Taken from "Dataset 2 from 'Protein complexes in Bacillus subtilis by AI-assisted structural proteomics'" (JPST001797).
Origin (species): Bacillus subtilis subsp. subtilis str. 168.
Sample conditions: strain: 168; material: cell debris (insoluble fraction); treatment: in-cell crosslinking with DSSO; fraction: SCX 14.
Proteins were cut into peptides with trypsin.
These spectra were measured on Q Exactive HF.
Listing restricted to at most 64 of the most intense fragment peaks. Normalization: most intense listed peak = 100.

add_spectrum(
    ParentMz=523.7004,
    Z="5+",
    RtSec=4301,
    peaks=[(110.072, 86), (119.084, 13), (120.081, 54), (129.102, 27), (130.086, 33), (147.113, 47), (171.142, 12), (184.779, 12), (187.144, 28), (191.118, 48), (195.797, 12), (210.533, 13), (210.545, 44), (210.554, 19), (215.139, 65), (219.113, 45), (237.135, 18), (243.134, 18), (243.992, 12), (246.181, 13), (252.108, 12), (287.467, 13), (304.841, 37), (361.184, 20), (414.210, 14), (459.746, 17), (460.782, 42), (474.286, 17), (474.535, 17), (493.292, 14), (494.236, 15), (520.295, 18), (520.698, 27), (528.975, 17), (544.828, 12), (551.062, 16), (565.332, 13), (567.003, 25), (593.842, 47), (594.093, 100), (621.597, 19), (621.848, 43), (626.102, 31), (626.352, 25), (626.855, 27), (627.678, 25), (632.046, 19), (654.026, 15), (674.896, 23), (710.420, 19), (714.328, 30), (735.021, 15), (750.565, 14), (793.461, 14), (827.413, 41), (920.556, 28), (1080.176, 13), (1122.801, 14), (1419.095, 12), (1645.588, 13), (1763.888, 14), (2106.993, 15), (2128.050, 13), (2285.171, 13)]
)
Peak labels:
110.072  imm H
129.102  y1-H2O
130.086  y1-NH3
147.113  y1
215.139  a2
243.134  b2
246.181  y2
361.184  b6^2
460.782  y8^2
494.236  b4
520.295  precursor-NH3^5
528.975  y14^3
544.828  y10-H2O^2
632.046  y17^3
674.896  y12^2
710.420  y6
920.556  y8
Best candidate: LENHINPVIHVIESVPIHDVLVK, good, 90%
Modified residues: none | Formula: C120H196N32O33 | Monoisotopic mass: 2613.4643 Da | Error: +0.5 ppm | Explained intensity: 31% | From protein: UPF0053 protein YrkA (yrkA, P54428) | Residues: 286-308 | Precursor neutral mass: 2613.466 Da | Order not fixed by the main ion series: L1-E2, N3-H4, I5-N6, P7-I9, H10-V11, I12-V15, P16-I17, H18-L21